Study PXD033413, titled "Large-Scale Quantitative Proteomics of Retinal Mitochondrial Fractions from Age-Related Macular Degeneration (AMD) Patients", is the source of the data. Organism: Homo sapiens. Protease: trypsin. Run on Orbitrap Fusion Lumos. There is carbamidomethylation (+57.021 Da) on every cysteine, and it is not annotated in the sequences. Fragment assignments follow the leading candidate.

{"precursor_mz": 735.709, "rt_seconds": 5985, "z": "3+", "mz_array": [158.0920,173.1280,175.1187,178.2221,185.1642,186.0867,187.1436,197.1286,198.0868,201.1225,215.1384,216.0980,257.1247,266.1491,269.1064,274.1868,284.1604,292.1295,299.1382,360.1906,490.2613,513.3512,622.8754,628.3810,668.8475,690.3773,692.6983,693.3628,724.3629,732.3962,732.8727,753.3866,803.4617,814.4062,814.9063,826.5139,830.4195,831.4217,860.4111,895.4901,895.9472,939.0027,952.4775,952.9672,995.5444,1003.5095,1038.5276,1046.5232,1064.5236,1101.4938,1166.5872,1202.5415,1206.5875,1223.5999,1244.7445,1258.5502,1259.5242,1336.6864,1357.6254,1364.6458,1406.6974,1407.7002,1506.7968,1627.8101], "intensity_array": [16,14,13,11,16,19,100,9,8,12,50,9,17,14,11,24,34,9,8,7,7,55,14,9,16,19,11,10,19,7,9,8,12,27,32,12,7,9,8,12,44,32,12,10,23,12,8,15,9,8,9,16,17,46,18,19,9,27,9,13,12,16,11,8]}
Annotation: 158.09 y1-NH3, 173.13 a2, 175.12 y1, 201.12 b2, 274.19 y2, 284.16 b3-H2O, 490.26 y4, 668.85 y12(2+), 690.38 y6, 724.36 y13-NH3(2+), 732.87 y13(2+), 803.46 y7, 814.41 y14(2+), 814.91 y14(2+)+i, 895.95 y15(2+), 952.48 y16(2+), 1046.52 y18(2+), 1166.59 y10, 1206.59 y11-NH3, 1223.60 y11, 1336.69 y12, 1627.81 y14
Interpretation: ISTLYYQLGD[Dehydrated]HELSLSEVR (0.75) or ISTLYYQLGDHE[Dehydrated]LSLSEVR (0.10)
Source protein: DnaJ homolog subfamily C member 3 (DNAJC3, Q13217) | Position in protein: 228-246 | Protein's organism: Homo sapiens | Measured neutral mass: 2204.105 Da